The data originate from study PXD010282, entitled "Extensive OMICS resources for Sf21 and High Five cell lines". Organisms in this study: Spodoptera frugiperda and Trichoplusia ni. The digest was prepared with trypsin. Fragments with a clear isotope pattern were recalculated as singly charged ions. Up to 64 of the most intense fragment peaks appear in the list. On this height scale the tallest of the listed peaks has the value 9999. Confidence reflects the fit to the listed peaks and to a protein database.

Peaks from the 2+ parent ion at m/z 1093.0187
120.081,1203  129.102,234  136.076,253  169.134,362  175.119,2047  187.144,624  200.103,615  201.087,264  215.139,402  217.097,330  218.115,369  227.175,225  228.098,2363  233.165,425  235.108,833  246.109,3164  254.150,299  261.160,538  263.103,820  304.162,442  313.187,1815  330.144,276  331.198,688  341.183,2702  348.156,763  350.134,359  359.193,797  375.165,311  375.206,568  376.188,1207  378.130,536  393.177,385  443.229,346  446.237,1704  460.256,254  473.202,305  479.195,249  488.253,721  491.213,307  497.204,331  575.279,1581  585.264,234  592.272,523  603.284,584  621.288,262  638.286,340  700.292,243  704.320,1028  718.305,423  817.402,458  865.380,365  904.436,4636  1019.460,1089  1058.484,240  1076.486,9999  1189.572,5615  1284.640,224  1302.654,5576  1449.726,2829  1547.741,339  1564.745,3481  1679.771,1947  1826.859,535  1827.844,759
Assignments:
- y1+, 175.119
- y2+, 304.162
- y4+, 446.237
- y5+, 575.279
- y6+, 704.320
- y7+, 817.402
- y8+, 904.436
- y9+, 1019.460
- y10+, 1076.486
- y11+, 1189.572
- y12+, 1302.654
- y13+, 1449.726
- y14+, 1564.745
- y15+, 1679.771
- y16+, 1826.859
- b3+, 246.109
- b4+, 359.193
- b6+, 621.288
- y10-H2O+, 1058.484
- y12-H2O+, 1284.640
- b3-H2O+, 228.098
- b4-H2O+, 341.183
- b5-H2O+, 488.253
- b6-H2O+, 603.284
- b7-H2O+, 718.305
- b8-H2O+, 865.380
- a3+, 218.115
- a4+, 331.198
- internal TI-CO, 187.144
- internal EA, 201.087
- internal TI, 215.139
- internal LI, 227.175
- internal IF-CO, 233.165
- internal FD-CO, 235.108
- internal IF, 261.160
- internal FD, 263.103
- internal IFD, 376.188
- internal FDN(+0.98), 378.130
- internal IFDN(+0.98), 491.213
- imm F, 120.081
Interpretation: SGTIFDN(+0.98)FLIGDSIEEAAER
How sure: firm
Chemical formula: C95H145N23O36 | Monoisotopic mass: 2184.0223 Da | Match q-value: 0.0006 | Organism: Spodoptera frugiperda